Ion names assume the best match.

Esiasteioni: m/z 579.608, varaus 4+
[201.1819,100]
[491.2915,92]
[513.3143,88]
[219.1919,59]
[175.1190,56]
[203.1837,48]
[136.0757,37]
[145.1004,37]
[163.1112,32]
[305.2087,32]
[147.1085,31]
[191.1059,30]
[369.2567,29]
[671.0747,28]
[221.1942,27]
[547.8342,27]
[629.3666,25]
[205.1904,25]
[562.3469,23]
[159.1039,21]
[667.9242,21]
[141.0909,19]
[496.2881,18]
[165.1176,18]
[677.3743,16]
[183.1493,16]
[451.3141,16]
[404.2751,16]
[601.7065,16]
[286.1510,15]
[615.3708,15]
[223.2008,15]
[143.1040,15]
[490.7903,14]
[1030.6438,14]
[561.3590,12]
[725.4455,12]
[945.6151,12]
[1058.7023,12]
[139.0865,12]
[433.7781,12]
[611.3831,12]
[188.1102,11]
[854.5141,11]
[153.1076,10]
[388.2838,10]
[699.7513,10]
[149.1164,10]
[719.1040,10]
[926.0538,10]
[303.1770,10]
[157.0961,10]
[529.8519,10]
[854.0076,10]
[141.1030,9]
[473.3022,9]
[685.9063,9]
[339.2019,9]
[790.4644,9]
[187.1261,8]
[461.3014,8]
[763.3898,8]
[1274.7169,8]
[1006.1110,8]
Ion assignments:
175.1190  y1
303.1770  y2
513.3143  y4
945.6151  y5
473.3022  y5^2
1058.7023  y6
529.8519  y6^2
611.3831  y7^2
667.9242  y8^2
725.4455  y9^2
369.2567  b1^2
433.7781  b2^2
491.2915  b3^2
547.8342  b4^2
629.3666  b5^2
685.9063  b6^2
601.7065  b7^3
286.1510  y2-17
496.2881  y4-17
339.2019  int(PIQ)
136.0757  immonium Y
Best candidate: [iTRAQ8plex]-K[iTRAQ8plex]EDLYLK[iTRAQ8plex]PIQR (99%)
Theoretical neutral mass: 2314.4141 Da
Intensity explained: 38%
Backbone bonds with an ion: 9 of 10
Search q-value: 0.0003
Protein: Elongation factor 2 (EEF2, A0A452EIR1)
Species: Capra hircus
Precursor neutral mass: 2314.403 Da
Stretches of unproven order: P8-I9

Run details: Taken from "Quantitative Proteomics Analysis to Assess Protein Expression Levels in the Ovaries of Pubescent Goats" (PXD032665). Derived from Capra hircus. Sample details: strain: Anhui white goat; material: ovary; itraq mix: prepubertal and pubertal ovaries. The protease used was trypsin. The spectra were recorded on Q Exactive HF.